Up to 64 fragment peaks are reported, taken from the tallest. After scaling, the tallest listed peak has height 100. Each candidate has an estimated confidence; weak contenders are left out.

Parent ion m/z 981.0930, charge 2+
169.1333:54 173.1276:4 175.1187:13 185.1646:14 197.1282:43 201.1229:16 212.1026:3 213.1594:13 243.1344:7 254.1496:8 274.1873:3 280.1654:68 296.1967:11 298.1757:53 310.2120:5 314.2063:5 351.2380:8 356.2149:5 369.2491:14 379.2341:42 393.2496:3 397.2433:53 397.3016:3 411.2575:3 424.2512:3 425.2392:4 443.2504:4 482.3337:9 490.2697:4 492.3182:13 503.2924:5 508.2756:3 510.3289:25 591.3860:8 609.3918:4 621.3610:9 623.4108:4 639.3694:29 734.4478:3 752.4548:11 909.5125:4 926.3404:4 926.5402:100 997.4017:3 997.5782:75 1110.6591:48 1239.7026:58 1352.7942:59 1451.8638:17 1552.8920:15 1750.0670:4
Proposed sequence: LVPVTVIEIAPNLVTQVR
Reliability: very strong, 99%
Monoisotopic mass: 1960.1721 Da; Error: -0.3 ppm; Matched intensity: 87%; Cleavages seen: 12 of 17; Neutral mass: 1960.171 Da; Order taken from the database: L1-V2, P11-V14, T15-Q16
Peak identities:
* 169.13 = int(VP-CO)
* 173.13 = int(VT-CO)
* 175.12 = y1
* 185.16 = a2
* 197.13 = int(VP)
* 201.12 = int(VT)
* 212.10 = int(PN)
* 213.16 = b2
* 243.13 = int(IE)
* 274.19 = y2
* 280.17 = int(PVT-H2O)
* 296.20 = int(VPV)
* 298.18 = int(PVT)
* 310.21 = b3
* 314.21 = int(TVI)
* 356.21 = int(IEI)
* 397.24 = int(VPVT)
* 424.25 = int(PNLV)
* 443.25 = int(TVIE)
* 482.33 = a5
* 492.32 = b5-H2O
* 503.29 = y4
* 510.33 = b5
* 591.39 = b6-H2O
* 609.39 = b6
* 639.37 = int(PVTVIE)
* 909.51 = y8-NH3
* 926.54 = y8
* 997.58 = y9
* 1110.66 = y10
* 1239.70 = y11
* 1352.79 = y12
* 1451.86 = y13
* 1552.89 = y14

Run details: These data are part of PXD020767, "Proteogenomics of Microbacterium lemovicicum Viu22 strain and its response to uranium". In terms of species, the sample is from Microbacterium sp. LEw-1055. Digestion protease: trypsin. Acquisition instrument: Q Exactive HF.